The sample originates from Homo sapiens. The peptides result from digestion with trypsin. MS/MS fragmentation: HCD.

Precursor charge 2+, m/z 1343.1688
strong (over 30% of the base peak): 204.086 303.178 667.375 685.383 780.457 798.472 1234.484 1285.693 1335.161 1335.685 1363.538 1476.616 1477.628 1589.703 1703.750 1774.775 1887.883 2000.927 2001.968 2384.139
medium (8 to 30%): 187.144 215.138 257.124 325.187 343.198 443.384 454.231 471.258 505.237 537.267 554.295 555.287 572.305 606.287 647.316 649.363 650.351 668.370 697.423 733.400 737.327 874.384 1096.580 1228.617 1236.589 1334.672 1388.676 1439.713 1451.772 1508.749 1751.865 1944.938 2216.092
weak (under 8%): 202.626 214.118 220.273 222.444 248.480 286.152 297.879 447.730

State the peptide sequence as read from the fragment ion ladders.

Converting the precursor at m/z 1343.1688 (2+) to neutral mass gives 2684.323 Da.

The y series is read from the C-terminus and starts from water plus a proton (19.018):
y2 303.178: +284.160 = maybe Q + R; order not shown
y4 505.237: +202.059 = maybe A + M, or D + S; order not shown
y5 606.287: +101.050 = T
y6 737.327: +131.040 = M
y7 874.384: +137.057 = H
y ion 1234.484: +360.100 = unidentified residues
y ion 1363.538: +129.054 = E
y ion 1476.616: +113.078 = L/I
y ion 1589.703: +113.087 = L/I
y ion 1703.750: +114.047 = N
y ion 1774.775: +71.025 = A
y ion 2000.927: +226.152 = perhaps L/I + L/I
Going from the last y ion to the whole peptide (MH+): 684.40 = unidentified residues

b-ion ladder, read starting at the N-terminus, from a single proton (1.007):
b2 215.138: +214.131 = maybe L/I + T; order not shown
b3 343.198: +128.060 = Q
b4 471.258: +128.060 = Q
b5 572.305: +101.047 = T
b6 685.383: +113.078 = L/I
b7 798.472: +113.089 = L/I

The complement of y 1774.775 lies 113.09 from b 798.472: L/I

Partial sequence: [214.131 Da]QQTLLLANLLE[360.100 Da]HMT[202.059 Da][284.160 Da]. Read L as L or I.

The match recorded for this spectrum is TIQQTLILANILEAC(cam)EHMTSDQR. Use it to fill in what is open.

TI accounts for the 214.131 gap (calc. 214.132).
AC(cam)E accounts for the 360.100 gap (calc. 360.110).
SD accounts for the 202.059 gap (calc. 202.059).
QR accounts for the 284.160 gap (calc. 284.160).
Its calculated mass is 2684.326 Da, and the precursor gives 2684.323.

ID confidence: 0.99
Fragment annotation: 303.18 is y2 +QR, 505.24 is y4 +SD, 606.29 is y5 +T, 737.33 is y6 +M, 874.38 is y7 +H, 1234.48 is y10 +AC(cam)E, 1363.54 is y11 +E, 1476.62 is y12 +L, 1589.70 is y13 +I, 1703.75 is y14 +N, 1774.78 is y15 +A, 1887.88 is y16 +L, 2000.93 is y17 +I, 215.14 is b2 +TI, 343.20 is b3 +Q, 471.26 is b4 +Q, 572.31 is b5 +T, 685.38 is b6 +L, 798.47 is b7 +I, 286.15 is y2-NH3, 325.19 is b3-H2O, 454.23 is b4-NH3, 554.30 is b5-H2O, 667.38 is b6-H2O, 668.37 is b6-NH3, 780.46 is b7-H2O, 187.14 is a2, 1334.67 is prec-NH3 2+, 257.12 is int. QQ, 1477.63 is y12 13C